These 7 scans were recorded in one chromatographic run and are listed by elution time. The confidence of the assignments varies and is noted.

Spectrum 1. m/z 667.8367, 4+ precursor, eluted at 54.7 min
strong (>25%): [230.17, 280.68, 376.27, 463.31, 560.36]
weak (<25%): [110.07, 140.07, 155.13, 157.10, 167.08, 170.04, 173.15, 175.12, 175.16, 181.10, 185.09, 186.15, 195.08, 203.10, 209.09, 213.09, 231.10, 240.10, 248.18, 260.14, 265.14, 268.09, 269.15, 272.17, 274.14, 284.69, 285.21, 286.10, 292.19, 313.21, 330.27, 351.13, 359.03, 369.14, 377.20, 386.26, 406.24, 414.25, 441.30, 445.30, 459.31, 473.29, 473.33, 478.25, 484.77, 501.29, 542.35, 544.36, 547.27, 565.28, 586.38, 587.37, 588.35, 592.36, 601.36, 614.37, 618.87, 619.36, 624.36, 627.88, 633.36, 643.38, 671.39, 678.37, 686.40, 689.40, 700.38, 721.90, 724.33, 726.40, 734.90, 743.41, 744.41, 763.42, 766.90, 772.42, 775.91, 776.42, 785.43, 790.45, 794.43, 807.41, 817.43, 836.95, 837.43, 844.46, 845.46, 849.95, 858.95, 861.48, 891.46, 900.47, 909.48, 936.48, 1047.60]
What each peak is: {"y1 +K(+229.16)": 376.27, "y2 +S": 463.31, "y3 +P": 560.36, "y3(2+)": 280.68, "y4 +E": 689.40, "y5 +T": 790.45, "b1 +(+229.16)-M(+15.99)": 377.20, "b2 +T": 478.25, "b3 +S": 565.28, "b4 +L": 678.37, "b5 +E": 807.41, "b7(2+) +TK(+229.16)": 633.36, "y2-H2O": 445.30, "y3-H2O": 542.35, "y3-NH3(2+)": 272.17, "y4-H2O": 671.39, "b2-CH4SO": 414.25, "b3-CH4SO": 501.29, "b3-H2O": 547.27, "b4-CH4SO": 614.37, "b5-CH4SO": 743.41, "b6-CH4SO": 844.46, "b7-H2O(2+)": 624.36, "b10-H3PO4(2+)": 775.91, "PS-CO internal": 157.10, "PS-H2O internal": 167.08, "PS internal": 185.09, "ET-CO internal": 203.10, "ET-H2O internal": 213.09, "ET internal": 231.10, "TK(+229.16)-H2O internal": 441.30, "TK(+229.16) internal": 459.31, "ETK(+229.16) internal": 588.35, "whole tag": 230.17, "b10-H3PO4(2+) isotope": 776.42}
Match: (+229.16)-M(+15.99)TSLETK(+229.16)TS(+79.97)DTETEPSK(+229.16) (weak) / (+229.16)-M(+15.99)TSLETK(+229.16)T(+79.97)SDTETEPSK(+229.16) (very weak) / (+229.16)-M(+15.99)TSLETK(+229.16)TSDT(+79.97)ETEPSK(+229.16) (very weak) / (+229.16)-M(+15.99)TSLET(+79.97)K(+229.16)TSDTETEPSK(+229.16) (very weak)
Source protein: Proliferation marker protein Ki-67 (MKI67, P46013)

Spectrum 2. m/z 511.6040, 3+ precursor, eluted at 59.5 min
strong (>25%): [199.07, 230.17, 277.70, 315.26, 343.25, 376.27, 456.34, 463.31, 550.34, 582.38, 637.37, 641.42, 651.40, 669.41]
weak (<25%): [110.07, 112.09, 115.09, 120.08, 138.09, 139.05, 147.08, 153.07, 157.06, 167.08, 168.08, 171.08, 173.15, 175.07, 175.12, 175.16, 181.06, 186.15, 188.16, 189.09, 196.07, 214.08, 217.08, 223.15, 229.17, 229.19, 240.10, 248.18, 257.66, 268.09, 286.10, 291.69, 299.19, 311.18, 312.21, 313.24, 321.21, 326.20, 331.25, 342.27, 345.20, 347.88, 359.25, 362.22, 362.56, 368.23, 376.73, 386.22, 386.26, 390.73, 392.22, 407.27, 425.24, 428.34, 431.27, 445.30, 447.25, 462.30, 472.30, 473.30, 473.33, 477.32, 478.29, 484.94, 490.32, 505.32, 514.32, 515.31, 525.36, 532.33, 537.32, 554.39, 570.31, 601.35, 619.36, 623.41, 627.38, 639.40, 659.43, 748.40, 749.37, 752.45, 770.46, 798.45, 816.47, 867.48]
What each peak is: {"y1 +K(+229.16)": 376.27, "y2 +S": 463.31, "y3 +S": 550.34, "y4 +S": 637.37, "b1 +(+229.16)-L": 343.25, "b2 +L": 456.34, "y1-NH3": 359.25, "y2-H2O": 445.30, "y2-H2O(2+)": 223.15, "y3-H2O": 532.33, "y4-H2O": 619.36, "y5-H2O": 748.40, "b3-H3PO4": 525.36, "b4-H3PO4": 582.38, "b5-H3PO4": 669.41, "b5-H2O": 749.37, "b6-H3PO4": 798.45, "a1": 315.26, "a2": 428.34, "SS-CO internal": 147.08, "SS-H2O internal": 157.06, "SS internal": 175.07, "SE-CO internal": 189.09, "SE-H2O internal": 199.07, "SE internal": 217.08, "whole tag": 230.17}
Match: (+229.16)-LLS(+79.97)GSESSSK(+229.16) (very strong)
Modified residues: a TMT 6/10/11-plex tag on the N-terminus, phosphorylation on S3 and a TMT 6/10/11-plex tag on K10
Monoisotopic mass: 1531.7900 Da
Error: +0.1 ppm
Source protein: Protein FAM133B (FAM133B, Q5BKY9)
Residues whose order the peaks leave open: S3-E6

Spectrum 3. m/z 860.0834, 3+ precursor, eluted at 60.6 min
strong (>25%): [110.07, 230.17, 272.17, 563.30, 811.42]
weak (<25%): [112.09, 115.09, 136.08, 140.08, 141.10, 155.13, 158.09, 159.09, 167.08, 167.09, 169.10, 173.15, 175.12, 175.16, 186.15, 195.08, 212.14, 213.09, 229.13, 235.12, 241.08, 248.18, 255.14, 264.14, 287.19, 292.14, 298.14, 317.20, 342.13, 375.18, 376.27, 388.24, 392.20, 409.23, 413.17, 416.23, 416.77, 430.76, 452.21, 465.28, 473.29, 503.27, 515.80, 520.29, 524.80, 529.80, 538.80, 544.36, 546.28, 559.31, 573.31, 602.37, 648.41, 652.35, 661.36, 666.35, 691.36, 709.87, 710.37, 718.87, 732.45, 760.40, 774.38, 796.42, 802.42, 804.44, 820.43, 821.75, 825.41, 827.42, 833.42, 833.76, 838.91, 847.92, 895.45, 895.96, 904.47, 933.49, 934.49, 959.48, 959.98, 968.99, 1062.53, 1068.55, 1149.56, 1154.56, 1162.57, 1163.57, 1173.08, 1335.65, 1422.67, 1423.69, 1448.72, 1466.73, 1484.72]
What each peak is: {"y1 +R": 175.12, "y2 +P": 272.17, "y3 +H": 409.23, "y5 +PG": 563.30, "y6 +Q": 691.36, "y7 +L": 804.44, "y8 +E": 933.49, "y9 +E": 1062.53, "y10 +S": 1149.56, "y11 +W": 1335.65, "y12 +S": 1422.67, "b1 +(+229.16)-G": 287.19, "b2 +E": 416.23, "b3 +S": 503.27, "b4(2+) +K(+229.16)": 430.76, "y1-NH3": 158.09, "y2-NH3": 255.14, "y3-NH3": 392.20, "y5-NH3": 546.28, "b5-H3PO4(2+)": 465.28, "b6-H3PO4(2+)": 529.80, "b7-H3PO4(2+)": 573.31, "b8-H3PO4(2+)": 666.35, "b9-H3PO4(2+)": 709.87, "b10-H3PO4(2+)": 774.38, "b11-H3PO4(2+)": 838.91, "b12-H3PO4(2+)": 895.45, "b13-H3PO4(2+)": 959.48, "a2": 388.24, "parent-H3PO4(3+)": 827.42, "PGH internal": 292.14, "imm. H": 110.07, "imm. R-NH3": 112.09, "imm. W": 159.09, "whole tag": 230.17, "b9-H3PO4(2+) isotope": 710.37, "b12-H3PO4(2+) isotope": 895.96, "y8 isotope": 934.49, "b13-H3PO4(2+) isotope": 959.98}
Match: (+229.16)-GESK(+229.16)S(+79.97)ESWSEELQPGHPR (strong)
Modified residues: a TMT 6/10/11-plex tag on the N-terminus, a TMT 6/10/11-plex tag on K4 and phosphorylation on S5
Monoisotopic mass: 2577.2266 Da
Error: +0.7 ppm
Source protein: Junctional cadherin 5-associated protein (JCAD, Q9P266)
Residues whose order the peaks leave open: S5-E6, P14-G15

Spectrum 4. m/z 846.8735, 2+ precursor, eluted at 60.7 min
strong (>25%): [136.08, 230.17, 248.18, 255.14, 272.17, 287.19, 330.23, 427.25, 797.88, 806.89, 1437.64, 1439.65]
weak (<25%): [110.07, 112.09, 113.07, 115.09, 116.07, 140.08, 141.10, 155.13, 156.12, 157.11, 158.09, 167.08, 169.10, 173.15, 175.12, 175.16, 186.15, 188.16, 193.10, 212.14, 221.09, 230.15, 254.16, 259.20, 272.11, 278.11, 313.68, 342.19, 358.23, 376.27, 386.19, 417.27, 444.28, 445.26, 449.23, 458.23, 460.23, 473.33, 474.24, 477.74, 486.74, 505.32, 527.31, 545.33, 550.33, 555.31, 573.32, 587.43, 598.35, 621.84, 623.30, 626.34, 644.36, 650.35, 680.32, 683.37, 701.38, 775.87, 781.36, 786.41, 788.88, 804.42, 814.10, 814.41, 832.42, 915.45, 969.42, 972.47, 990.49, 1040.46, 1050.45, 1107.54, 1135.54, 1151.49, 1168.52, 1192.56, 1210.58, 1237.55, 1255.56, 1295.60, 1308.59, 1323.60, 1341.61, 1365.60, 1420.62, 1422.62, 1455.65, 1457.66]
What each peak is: {"y1 +R": 175.12, "y2 +P": 272.17, "y4 +GM": 460.23, "y5 +Y": 623.30, "y6 +G": 680.32, "y9 +GMT": 969.42, "y10 +A": 1040.46, "y11 +Q": 1168.52, "b1 +(+229.16)-G": 287.19, "b2 +A": 358.23, "y1-H2O": 157.11, "y1-NH3": 158.09, "y2-H2O": 254.16, "y2-NH3": 255.14, "y3-NH3": 386.19, "y11-NH3": 1151.49, "y12-H3PO4": 1237.55, "y13-H3PO4": 1308.59, "b3-H3PO4": 427.25, "b4-H3PO4": 555.31, "b5-H3PO4": 626.34, "b6-H3PO4": 683.37, "b7-H3PO4": 814.41, "b8-H3PO4": 915.45, "b9-H3PO4": 972.47, "b10-H3PO4": 1135.54, "b11-H3PO4": 1192.56, "b12-H3PO4": 1323.60, "a1": 259.20, "a2": 330.23, "parent-H3PO4(2+)": 797.88, "GY-CO internal": 193.10, "GY internal": 221.09, "GYG internal": 278.11, "imm. R-NH3": 112.09, "imm. Y": 136.08, "whole tag": 230.17}
Match: (+229.16)-GAS(+79.97)QAGMTGYGMPR (very strong)
Modified residues: a TMT 6/10/11-plex tag on the N-terminus and phosphorylation on S3
Monoisotopic mass: 1691.7364 Da
Error: -2.3 ppm
Residues whose order the peaks leave open: G6-T8, G11-M12

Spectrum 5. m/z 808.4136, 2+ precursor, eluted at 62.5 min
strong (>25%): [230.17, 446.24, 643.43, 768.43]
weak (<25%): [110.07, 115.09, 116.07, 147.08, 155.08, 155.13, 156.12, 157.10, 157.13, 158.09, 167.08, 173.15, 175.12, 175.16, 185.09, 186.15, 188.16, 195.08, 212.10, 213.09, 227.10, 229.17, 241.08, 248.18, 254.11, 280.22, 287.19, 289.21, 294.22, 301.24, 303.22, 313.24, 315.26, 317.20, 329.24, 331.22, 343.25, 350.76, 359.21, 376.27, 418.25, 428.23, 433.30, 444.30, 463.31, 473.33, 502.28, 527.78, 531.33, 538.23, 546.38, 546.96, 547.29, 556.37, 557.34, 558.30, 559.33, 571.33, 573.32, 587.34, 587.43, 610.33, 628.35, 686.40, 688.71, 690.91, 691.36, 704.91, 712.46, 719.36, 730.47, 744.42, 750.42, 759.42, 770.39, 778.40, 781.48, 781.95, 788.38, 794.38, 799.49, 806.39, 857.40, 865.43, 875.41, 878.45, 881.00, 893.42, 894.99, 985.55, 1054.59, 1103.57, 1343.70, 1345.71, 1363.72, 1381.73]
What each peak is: {"y1 +K(+229.16)": 376.27, "y2 +G": 433.30, "y3 +L": 546.38, "y4 +P": 643.43, "b1 +(+229.16)-S": 317.20, "b2 +E": 446.24, "b3 +L": 559.33, "b4 +C(+57.02)": 719.36, "b5 +S": 806.39, "y5-H3PO4": 712.46, "y6-H3PO4": 799.49, "b2-H2O": 428.23, "b5-H2O": 788.38, "b6-H3PO4": 875.41, "a1": 289.21, "a2": 418.25, "a3": 531.33, "a4": 691.36, "a5": 778.40, "parent-H3PO4(2+)": 759.42, "whole tag": 230.17}
Match: (+229.16)-SELC(+57.02)SS(+79.97)PLGK(+229.16) (strong)
Modified residues: a TMT 6/10/11-plex tag on the N-terminus, carbamidomethylation on C4, phosphorylation on S6 and a TMT 6/10/11-plex tag on K10
Monoisotopic mass: 1614.8094 Da
Error: +2.0 ppm
Source protein: Little elongation complex subunit 1 (ICE1, Q9Y2F5)
Residues whose order the peaks leave open: none

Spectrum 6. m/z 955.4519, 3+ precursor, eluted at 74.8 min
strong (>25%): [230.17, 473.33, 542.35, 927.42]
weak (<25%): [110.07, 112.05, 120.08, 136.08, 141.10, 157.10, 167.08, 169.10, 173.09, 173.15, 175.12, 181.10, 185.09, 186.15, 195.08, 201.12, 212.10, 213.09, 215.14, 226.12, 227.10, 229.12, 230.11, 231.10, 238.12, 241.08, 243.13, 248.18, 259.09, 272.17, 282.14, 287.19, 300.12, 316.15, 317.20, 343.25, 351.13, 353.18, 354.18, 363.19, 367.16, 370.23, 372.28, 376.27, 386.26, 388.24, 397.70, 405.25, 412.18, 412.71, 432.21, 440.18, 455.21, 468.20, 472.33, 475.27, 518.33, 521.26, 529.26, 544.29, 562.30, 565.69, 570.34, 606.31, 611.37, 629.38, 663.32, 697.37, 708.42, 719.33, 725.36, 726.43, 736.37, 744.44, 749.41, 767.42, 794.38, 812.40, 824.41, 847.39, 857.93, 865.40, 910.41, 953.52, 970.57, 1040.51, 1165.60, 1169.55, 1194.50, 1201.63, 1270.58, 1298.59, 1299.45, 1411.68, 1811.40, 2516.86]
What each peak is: {"y1 +K(+229.16)": 376.27, "y2 +P": 473.33, "y5 +PSS(+79.97)": 824.41, "y5(2+)": 412.71, "b1 +(+229.16)-S": 317.20, "b2 +A": 388.24, "b3 +S": 475.27, "b4 +S": 562.30, "b5 +Y": 725.36, "b6 +S": 812.40, "b7 +D": 927.42, "b8 +I": 1040.51, "b9 +E": 1169.55, "b10 +E": 1298.59, "b11 +I": 1411.68, "y3-H3PO4": 542.35, "y4-H3PO4": 629.38, "y5-H3PO4": 726.43, "b2-H2O": 370.23, "b4-H2O": 544.29, "b6-H2O": 794.38, "a5": 697.37, "AP-CO internal": 141.10, "PS-CO internal": 157.10, "PS-H2O internal": 167.08, "AP internal": 169.10, "AT internal": 173.09, "PS internal": 185.09, "DI-CO internal": 201.12, "PD internal": 213.09, "IE-CO internal": 215.14, "DI internal": 229.12, "EE-CO internal": 231.10, "EE-H2O internal": 241.08, "IE internal": 243.13, "EE internal": 259.09, "PDS internal": 300.12, "SDI internal": 316.15, "imm. Y": 136.08, "whole tag": 230.17}
Match: (+229.16)-SASSYSDIEEIATPDSSAPSS(+79.97)PK(+229.16) (strong)
Modified residues: a TMT 6/10/11-plex tag on the N-terminus, phosphorylation on S21 and a TMT 6/10/11-plex tag on K23
Monoisotopic mass: 2863.3418 Da
Error: -2.8 ppm
Source protein: Neuron navigator 1 (NAV1, Q8NEY1)
Residues whose order the peaks leave open: A12-A18, P19-S21

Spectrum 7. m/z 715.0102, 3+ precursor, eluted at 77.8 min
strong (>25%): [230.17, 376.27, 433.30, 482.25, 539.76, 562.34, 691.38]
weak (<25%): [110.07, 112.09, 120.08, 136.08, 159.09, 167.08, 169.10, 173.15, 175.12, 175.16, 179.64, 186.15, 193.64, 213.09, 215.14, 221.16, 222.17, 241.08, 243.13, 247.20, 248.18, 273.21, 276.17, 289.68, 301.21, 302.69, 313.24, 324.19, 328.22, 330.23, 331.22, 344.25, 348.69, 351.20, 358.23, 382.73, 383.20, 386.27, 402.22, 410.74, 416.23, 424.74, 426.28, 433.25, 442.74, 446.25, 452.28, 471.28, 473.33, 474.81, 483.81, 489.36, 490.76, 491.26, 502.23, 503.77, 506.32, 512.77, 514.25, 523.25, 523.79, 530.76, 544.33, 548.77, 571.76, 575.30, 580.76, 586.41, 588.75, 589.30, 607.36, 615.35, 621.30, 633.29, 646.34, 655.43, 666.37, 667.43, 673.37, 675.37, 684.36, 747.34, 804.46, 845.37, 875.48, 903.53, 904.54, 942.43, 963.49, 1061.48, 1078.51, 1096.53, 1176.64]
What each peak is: {"y1 +K(+229.16)": 376.27, "y2 +G": 433.30, "y3 +E": 562.34, "y4 +E": 691.38, "y5 +L": 804.46, "y6 +V": 903.53, "b1 +(+229.16)-R": 386.27, "b1(2+)": 193.64, "b3(2+) +M(+15.99)Y": 348.69, "y3-H2O": 544.33, "y4-H2O": 673.37, "b4-H3PO4(2+)": 383.20, "b6-H3PO4(2+)": 514.25, "b7-H3PO4(2+)": 571.76, "b8-H3PO4(2+)": 621.30, "imm. R-NH3": 112.09, "imm. F": 120.08, "imm. Y": 136.08, "whole tag": 230.17, "y6 isotope": 904.54}
Match: (+229.16)-RM(+15.99)YS(+79.97)FDDVLEEGK(+229.16) (very strong)
Modified residues: a TMT 6/10/11-plex tag on the N-terminus, oxidation on M2, phosphorylation on S4 and a TMT 6/10/11-plex tag on K13
Monoisotopic mass: 2142.0110 Da
Error: -1.0 ppm
Source protein: LIM domain only protein 7 (LMO7, Q8WWI1)
Residues whose order the peaks leave open: M2-Y3, S4-D7

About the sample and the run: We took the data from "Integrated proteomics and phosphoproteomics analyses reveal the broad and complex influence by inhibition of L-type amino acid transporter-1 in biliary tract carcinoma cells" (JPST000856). The biological material was derived from Homo sapiens. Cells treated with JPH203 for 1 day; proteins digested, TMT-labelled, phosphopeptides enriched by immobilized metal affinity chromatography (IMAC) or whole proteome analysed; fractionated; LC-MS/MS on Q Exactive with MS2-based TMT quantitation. Sample details: strain: HuCCT1; material: biliary tract cancer cells; extract: IMAC phosphopeptide enrichment. Proteolytic enzyme: trypsin. Instrument: Q Exactive.